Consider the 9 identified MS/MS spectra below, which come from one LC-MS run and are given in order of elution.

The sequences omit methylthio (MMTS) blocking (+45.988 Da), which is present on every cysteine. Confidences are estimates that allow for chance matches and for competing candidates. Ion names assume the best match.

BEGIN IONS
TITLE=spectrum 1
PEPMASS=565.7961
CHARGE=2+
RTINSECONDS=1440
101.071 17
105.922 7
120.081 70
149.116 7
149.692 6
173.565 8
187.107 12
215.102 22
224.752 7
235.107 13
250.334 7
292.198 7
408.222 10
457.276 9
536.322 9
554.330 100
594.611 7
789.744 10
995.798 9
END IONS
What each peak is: [(457.28, "y(5)"), (554.33, "y(6) +P"), (215.10, "b(2) +VD"), (187.11, "a(2)"), (235.11, "internal FS"), (408.22, "internal PPAAA"), (101.07, "imm. Q"), (120.08, "imm. F")]
Peptide matches:
- VDFSQPPAAAK (0.90)

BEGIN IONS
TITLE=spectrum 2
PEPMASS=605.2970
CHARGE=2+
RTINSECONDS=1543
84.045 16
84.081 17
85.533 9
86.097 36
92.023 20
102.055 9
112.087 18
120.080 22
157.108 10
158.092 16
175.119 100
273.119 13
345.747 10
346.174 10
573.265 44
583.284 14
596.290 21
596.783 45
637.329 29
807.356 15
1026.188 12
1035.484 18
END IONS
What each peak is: [(175.12, "y(1) +R"), (637.33, "y(5)"), (573.27, "b(5)"), (807.36, "b(7) +SF"), (1035.48, "b(9) +LD"), (157.11, "y(1)-H2O"), (158.09, "y(1)-NH3"), (273.12, "y(2)-NH3"), (596.29, "precursor-H2O++"), (596.78, "precursor-NH3++"), (84.05, "imm. E-H2O"), (86.10, "imm. L/I"), (102.06, "imm. E"), (112.09, "imm. R-NH3"), (120.08, "imm. F")]
Peptide matches:
- RTEADSFLDR (0.90)

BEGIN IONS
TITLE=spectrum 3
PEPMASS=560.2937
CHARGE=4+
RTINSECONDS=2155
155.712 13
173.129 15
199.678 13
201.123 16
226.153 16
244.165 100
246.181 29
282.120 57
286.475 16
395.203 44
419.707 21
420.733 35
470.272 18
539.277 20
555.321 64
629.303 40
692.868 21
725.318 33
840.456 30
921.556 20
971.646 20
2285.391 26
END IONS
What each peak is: [(246.18, "y(2) +VK"), (840.46, "y(7)"), (420.73, "y(7)++"), (470.27, "y(8)++ +V"), (555.32, "y(10)++ +GL"), (395.20, "b(4)"), (419.71, "b(9)++"), (282.12, "internal GSH")]
Peptide matches:
- IGSHITGGDQYGLVHENTLVK (0.90)

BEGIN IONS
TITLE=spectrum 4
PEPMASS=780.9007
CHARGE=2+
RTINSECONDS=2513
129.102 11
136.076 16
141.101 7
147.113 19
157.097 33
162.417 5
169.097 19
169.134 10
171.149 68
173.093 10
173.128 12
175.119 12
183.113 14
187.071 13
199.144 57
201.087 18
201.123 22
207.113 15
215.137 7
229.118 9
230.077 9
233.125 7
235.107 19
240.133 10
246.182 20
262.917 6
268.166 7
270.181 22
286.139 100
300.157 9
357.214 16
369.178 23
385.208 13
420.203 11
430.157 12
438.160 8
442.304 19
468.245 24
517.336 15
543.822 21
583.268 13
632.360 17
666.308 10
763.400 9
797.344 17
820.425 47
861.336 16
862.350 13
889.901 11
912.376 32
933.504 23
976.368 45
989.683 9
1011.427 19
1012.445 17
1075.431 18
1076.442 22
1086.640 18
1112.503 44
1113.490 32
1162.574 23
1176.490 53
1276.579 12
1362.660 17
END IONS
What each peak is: [(147.11, "y(1) +K"), (246.18, "y(2) +V"), (517.34, "y(5) +SAI"), (632.36, "y(6) +D"), (763.40, "y(7) +M"), (820.43, "y(8) +G"), (933.50, "y(9) +L"), (1162.57, "y(11) +ND"), (1362.66, "y(13) +AE"), (199.14, "b(2) +VV"), (270.18, "b(3) +A"), (129.10, "y(1)-H2O"), (1113.49, "b(11)-H2O"), (171.15, "a(2)"), (300.16, "internal VAE"), (430.16, "internal AEND")]
Peptide matches:
- VVAENDLGMDSAIVK (0.99)
Probable second peptide in the scan: VGEVTVDM[+15.9949]MYGGMR, charge 2, m/z 780.85; its peaks: b(2) 157.10, y(1) 175.12, b(3) 286.14, b(4) 385.21, y(4) 420.20, y(5) 583.27, y(7) 861.34, y(8) 976.37, y(9) 1075.43

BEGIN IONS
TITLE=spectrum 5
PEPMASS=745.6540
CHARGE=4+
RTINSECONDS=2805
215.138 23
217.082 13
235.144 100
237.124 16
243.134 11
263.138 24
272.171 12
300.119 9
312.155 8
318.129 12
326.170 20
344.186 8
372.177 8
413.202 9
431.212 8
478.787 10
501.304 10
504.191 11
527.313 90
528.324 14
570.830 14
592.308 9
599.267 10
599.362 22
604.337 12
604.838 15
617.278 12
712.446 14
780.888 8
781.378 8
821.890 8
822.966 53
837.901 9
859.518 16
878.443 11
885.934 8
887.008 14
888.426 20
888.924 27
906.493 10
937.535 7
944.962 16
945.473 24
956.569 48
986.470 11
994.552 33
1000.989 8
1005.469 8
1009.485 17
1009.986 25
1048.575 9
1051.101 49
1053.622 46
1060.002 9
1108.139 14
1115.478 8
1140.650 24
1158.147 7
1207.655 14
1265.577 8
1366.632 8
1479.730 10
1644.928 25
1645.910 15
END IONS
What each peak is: [(272.17, "y(2) +PR"), (528.32, "y(4) +QK"), (599.36, "y(5) +A"), (712.45, "y(6) +I"), (859.52, "y(7) +F"), (956.57, "y(8) +P"), (478.79, "y(8)++"), (1053.62, "y(9) +P"), (527.31, "y(9)++"), (1140.65, "y(10) +S"), (570.83, "y(10)++"), (1644.93, "y(16)"), (822.97, "y(16)++"), (887.01, "y(17)++ +K"), (937.54, "y(18)++ +T"), (994.55, "y(19)++ +N"), (1051.10, "y(20)++ +I"), (906.49, "y(26)+++"), (263.14, "b(2) +YV"), (235.14, "a(2)"), (215.14, "internal TI"), (217.08, "internal TD"), (300.12, "internal TDT-H2O"), (318.13, "internal TDT"), (431.21, "internal TDTI")]
Peptide matches:
- YVGETDTIINTKPGPGPVSPPFIAQKPR (0.99)

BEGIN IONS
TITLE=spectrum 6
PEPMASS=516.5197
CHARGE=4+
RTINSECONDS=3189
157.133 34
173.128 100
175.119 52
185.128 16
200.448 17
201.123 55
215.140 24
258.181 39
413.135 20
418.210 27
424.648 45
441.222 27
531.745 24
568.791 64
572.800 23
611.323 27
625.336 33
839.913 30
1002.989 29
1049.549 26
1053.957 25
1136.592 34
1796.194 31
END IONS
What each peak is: [(175.12, "y(1) +R"), (441.22, "y(3) +HE"), (611.32, "y(5) +AV"), (418.21, "y(7)++ +SH"), (1049.55, "y(9) +TL"), (1136.59, "y(10) +S"), (568.79, "y(10)++"), (625.34, "y(11)++ +L"), (839.91, "y(15)++"), (201.12, "b(2) +SL"), (173.13, "a(2)"), (157.13, "internal LA-CO"), (185.13, "internal LA"), (215.14, "internal TL")]
Peptide matches:
- SLLAENDALSTLSHAVHER (0.99)

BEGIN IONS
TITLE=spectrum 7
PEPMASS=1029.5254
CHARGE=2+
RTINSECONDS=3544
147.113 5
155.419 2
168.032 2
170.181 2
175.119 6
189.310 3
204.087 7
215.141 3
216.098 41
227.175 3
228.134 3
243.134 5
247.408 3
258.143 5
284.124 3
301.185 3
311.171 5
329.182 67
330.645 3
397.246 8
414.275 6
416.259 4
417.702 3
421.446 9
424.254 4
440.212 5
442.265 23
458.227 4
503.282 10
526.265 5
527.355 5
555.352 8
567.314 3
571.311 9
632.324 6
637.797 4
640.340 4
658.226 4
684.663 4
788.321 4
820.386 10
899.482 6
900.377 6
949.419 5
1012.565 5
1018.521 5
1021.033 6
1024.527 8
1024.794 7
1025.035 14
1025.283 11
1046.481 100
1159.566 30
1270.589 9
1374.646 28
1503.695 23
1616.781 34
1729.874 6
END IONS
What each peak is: [(147.11, "y(1) +K"), (503.28, "y(5)"), (632.32, "y(6) +E"), (820.39, "y(8) +GM"), (949.42, "y(9) +E"), (1046.48, "y(10) +P"), (1159.57, "y(11) +L"), (1374.65, "y(13) +SQ"), (1503.70, "y(14) +E"), (1616.78, "y(15) +L"), (1729.87, "y(16) +I"), (216.10, "b(2) +TN"), (329.18, "b(3) +L"), (442.27, "b(4) +I"), (555.35, "b(5) +L"), (899.48, "b(8) +ESQ"), (1012.57, "b(9) +L"), (258.14, "y(2)-H2O"), (1270.59, "y(12)-NH3"), (311.17, "b(3)-H2O"), (424.25, "b(4)-H2O"), (301.19, "a(3)"), (527.36, "a(5)"), (215.14, "internal LE-CO"), (227.18, "internal LI"), (228.13, "internal NL"), (243.13, "internal LE"), (284.12, "internal PEG"), (458.23, "internal LESQ")]
Peptide matches:
- TNLILESQLPEGMEGGLEK (0.99)

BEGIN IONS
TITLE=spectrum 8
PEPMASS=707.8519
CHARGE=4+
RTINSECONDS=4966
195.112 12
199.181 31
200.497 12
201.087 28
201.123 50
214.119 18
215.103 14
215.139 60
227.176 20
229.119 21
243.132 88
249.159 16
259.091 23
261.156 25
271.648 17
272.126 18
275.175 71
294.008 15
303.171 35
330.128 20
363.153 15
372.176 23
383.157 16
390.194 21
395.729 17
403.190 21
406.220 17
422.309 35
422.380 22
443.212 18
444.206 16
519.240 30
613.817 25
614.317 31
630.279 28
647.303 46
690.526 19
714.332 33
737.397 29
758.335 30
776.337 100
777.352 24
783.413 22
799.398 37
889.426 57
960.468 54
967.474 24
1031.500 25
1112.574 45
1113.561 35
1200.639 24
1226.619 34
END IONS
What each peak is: [(261.16, "y(2) +NK"), (390.19, "y(3) +E"), (519.24, "y(4) +E"), (647.30, "y(5) +Q"), (776.34, "y(6) +E"), (889.43, "y(7) +L"), (960.47, "y(8) +A"), (1031.50, "y(9) +A"), (243.13, "b(2) +LE"), (1226.62, "b(11)"), (613.82, "b(11)++"), (799.40, "b(14)++ +LEE"), (630.28, "y(5)-NH3"), (758.34, "y(6)-H2O"), (215.14, "a(2)"), (201.09, "internal EA"), (201.12, "internal EV-CO"), (229.12, "internal EV"), (259.09, "internal EE"), (272.13, "internal AEA"), (330.13, "internal EEA"), (372.18, "internal LEE"), (443.21, "internal ALEE"), (614.32, "b(11)++ isotope")]
Peptide matches:
- LEVEKDELQAALEEAEAALEQEENK (0.90)

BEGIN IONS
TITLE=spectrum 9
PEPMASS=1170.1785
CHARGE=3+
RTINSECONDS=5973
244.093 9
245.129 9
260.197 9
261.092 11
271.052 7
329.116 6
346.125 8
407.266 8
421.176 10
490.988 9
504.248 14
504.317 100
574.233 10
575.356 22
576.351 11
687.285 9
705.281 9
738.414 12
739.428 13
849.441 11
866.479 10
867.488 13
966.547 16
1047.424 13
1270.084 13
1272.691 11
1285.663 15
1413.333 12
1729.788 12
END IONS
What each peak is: [(260.20, "y(2) +LK"), (407.27, "y(3) +F"), (504.32, "y(4) +P"), (575.36, "y(5) +A"), (738.41, "y(6) +Y"), (866.48, "y(7) +Q"), (261.09, "b(2) +ME"), (705.28, "b(6)"), (1047.42, "b(9) +NEV"), (849.44, "y(7)-NH3"), (244.09, "internal NE"), (245.13, "internal PF"), (346.13, "internal EES")]
Peptide matches:
- MEESEVNEVLQDCLDAEDEDGFVQYAPFLK (0.90)

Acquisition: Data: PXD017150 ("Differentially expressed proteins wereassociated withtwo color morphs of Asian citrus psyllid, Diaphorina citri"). The sample analysed here came from Diaphorina citri. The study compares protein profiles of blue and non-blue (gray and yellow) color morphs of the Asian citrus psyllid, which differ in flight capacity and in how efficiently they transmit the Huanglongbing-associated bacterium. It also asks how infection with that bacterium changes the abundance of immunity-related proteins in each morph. Proteins were digested with trypsin. Spectrometer: Q Exactive.